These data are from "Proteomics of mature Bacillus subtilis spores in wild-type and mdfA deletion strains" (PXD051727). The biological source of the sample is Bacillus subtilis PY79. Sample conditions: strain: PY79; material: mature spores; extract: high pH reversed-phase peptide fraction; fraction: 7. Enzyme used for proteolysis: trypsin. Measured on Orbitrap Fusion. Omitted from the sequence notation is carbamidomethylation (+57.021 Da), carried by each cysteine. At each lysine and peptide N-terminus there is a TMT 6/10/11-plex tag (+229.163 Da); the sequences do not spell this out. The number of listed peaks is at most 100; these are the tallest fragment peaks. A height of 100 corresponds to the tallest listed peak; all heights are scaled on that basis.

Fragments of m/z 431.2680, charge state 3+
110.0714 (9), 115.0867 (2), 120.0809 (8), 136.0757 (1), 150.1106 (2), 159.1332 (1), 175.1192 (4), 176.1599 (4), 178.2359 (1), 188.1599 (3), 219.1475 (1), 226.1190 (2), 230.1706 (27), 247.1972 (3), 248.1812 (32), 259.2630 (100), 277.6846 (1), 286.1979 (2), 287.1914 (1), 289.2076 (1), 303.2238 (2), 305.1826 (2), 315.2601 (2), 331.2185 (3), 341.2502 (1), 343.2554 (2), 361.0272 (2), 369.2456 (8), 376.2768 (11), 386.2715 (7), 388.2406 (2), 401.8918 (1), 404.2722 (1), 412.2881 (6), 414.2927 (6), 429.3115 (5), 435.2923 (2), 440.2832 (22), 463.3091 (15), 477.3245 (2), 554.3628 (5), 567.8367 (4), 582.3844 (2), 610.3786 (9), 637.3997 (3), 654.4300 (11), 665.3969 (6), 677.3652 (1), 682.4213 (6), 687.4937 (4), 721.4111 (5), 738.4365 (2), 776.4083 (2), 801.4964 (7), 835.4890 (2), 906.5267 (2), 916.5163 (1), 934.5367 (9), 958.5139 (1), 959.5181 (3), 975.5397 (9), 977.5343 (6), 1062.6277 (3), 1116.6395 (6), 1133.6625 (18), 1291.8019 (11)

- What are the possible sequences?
  RAPQFSK
Confidence: confident, 99%
Lower-ranked matches: none close

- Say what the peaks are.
  Imm-F: 120.0809
intact tag: 230.1706
b3++: 277.6846
y1: 376.2768
b1: 386.2715
a2: 429.3115
b2-NH3: 440.2832
y2: 463.3091
b3: 554.3628
y3: 610.3786
a4: 654.4300
b4-NH3: 665.3969
b4: 682.4213
y4-NH3: 721.4111
y4: 738.4365
y5: 835.4890
y6: 906.5267
b6: 916.5163

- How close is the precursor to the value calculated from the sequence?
  The error is +0.6 ppm, given a calculated m/z of 431.2677.

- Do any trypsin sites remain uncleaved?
  Missed cleavage count: 1; located after R1.

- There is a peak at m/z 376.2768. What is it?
  What appears at m/z 376.2768 is y1, namely the last residue (K), charge 1+.

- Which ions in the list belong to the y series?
  y1, y2, y3, y4, y5 and y6.